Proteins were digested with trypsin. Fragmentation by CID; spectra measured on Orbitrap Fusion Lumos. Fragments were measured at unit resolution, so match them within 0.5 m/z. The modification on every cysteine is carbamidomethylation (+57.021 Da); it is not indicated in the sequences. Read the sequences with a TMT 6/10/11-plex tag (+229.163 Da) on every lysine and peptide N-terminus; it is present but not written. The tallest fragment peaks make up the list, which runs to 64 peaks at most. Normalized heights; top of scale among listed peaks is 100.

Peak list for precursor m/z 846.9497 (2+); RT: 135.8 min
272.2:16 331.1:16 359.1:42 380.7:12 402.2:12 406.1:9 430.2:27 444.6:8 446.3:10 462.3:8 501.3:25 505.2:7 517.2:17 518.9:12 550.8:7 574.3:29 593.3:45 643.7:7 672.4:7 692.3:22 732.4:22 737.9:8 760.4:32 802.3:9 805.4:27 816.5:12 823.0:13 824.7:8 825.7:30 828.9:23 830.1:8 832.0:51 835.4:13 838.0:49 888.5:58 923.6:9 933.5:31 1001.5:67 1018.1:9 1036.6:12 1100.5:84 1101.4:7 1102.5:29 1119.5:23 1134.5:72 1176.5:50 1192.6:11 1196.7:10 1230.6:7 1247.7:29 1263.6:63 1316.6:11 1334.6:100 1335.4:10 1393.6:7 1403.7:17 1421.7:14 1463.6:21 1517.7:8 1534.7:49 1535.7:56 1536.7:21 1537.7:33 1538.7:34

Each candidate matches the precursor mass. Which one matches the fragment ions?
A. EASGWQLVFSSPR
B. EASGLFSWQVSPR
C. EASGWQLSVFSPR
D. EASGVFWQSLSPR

EASGWQLVFSSPR, choice A. b and y ions matched in the spectrum: 20 for A, 10 for B, 16 for C and 11 for D.

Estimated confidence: secure
Fragment ions:
| m/z | ion |
|---|---|
| 272.2 | y2 |
| 446.3 | y4 |
| 593.3 | y5 |
| 692.3 | y6 |
| 805.4 | y7 |
| 933.5 | y8 |
| 1119.5 | y9 |
| 1176.5 | y10 |
| 1263.6 | y11 |
| 1334.6 | y12 |
| 430.2 | b2 |
| 517.2 | b3 |
| 574.3 | b4 |
| 760.4 | b5 |
| 888.5 | b6 |
| 1001.5 | b7 |
| 1100.5 | b8 |
| 1247.7 | b9 |
| 1421.7 | b11 |
| 1102.5 | y9-NH3 |
| 1230.6 | b9-NH3 |
| 1403.7 | b11-H2O |
| 331.1 | a1 |
| 402.2 | a2 |
| 732.4 | a5 |
| 1393.6 | a11 |
| 359.1 | y3 or b1 |
| 1316.6 | b10-H2O or y12-H2O |
| 838.0 | parent-H2O++ |
| 1101.4 | b8 M+1 |
| 1335.4 | y12 M+1 |